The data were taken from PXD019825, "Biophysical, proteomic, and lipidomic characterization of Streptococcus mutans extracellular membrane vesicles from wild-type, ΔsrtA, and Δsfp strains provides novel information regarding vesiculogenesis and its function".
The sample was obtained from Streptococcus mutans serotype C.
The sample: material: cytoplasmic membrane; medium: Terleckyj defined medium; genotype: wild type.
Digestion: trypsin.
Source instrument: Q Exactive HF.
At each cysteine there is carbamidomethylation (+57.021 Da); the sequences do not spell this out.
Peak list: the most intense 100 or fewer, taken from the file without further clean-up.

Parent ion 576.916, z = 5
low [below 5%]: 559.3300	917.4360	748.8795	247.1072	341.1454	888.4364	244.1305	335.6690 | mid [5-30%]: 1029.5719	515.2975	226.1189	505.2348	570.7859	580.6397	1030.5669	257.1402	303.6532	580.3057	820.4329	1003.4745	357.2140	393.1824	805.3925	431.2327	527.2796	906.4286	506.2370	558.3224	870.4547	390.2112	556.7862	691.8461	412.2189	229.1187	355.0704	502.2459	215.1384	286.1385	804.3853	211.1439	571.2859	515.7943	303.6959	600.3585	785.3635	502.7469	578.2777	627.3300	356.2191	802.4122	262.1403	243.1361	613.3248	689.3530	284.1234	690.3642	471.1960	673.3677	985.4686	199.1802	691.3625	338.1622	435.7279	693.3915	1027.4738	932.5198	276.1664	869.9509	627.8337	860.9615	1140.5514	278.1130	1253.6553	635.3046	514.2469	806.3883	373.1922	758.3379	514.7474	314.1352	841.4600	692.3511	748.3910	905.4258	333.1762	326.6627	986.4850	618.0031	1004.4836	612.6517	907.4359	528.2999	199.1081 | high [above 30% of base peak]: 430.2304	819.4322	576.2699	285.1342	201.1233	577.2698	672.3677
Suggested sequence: HFADKADIELLEIKDIPIFNKPADK
Chance of being right: 0.99
Mods: none
Elemental formula: C133H210N32O39
Explained intensity: 64%
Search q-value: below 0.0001
Observed mass: 2879.544 Da
Order not fixed by the main ion series: H1-F2, A3-D4, K5-A6, I8-E9, K14-D15, D24-K25
Peak labels: internal DI-28 201.1233 | internal IP 211.1439 | internal IE-28 215.1384 | internal DI 229.1187 | internal IE 243.1361 | y2-18 244.1305 | a2 257.1402 | y2 262.1403 | internal PAD 284.1234 | b2 285.1342 | b2 13C 286.1385 | b6-18^2 326.6627 | y3 333.1762 | b6^2 335.6690 | b3-18 338.1622 | internal IEL 356.2191 | internal IKD 357.2140 | internal FNK 390.2112 | b7^2 393.1824 | y4-18 412.2189 | y4 430.2304 | y4 13C 431.2327 | b4 471.1960 | b9-18^2 505.2348 | b9^2 514.2469 | b9^2 13C 514.7474 | y9^2 515.2975 | y9^2 13C 515.7943 | y5 558.3224 | y5 13C 559.3300 | b10^2 570.7859 | b10^2 13C 571.2859 | b15^3 580.3057 | b15^3 13C 580.6397 | b16^3 618.0031 | b11^2 627.3300 | b11^2 13C 627.8337 | y6 672.3677 | y6 13C 673.3677 | b12^2 691.8461 | b12^2 13C 692.3511 | y12^2 693.3915 | b13^2 748.3910 | b7 785.3635 | y7-17 802.4122 | y7 819.4322 | y7 13C 820.4329 | b15-18^2 860.9615 | b15^2 869.9509 | y8 932.5198 | b9 1027.4738 | y9 1029.5719 | y9 13C 1030.5669 | b10 1140.5514 | b11 1253.6553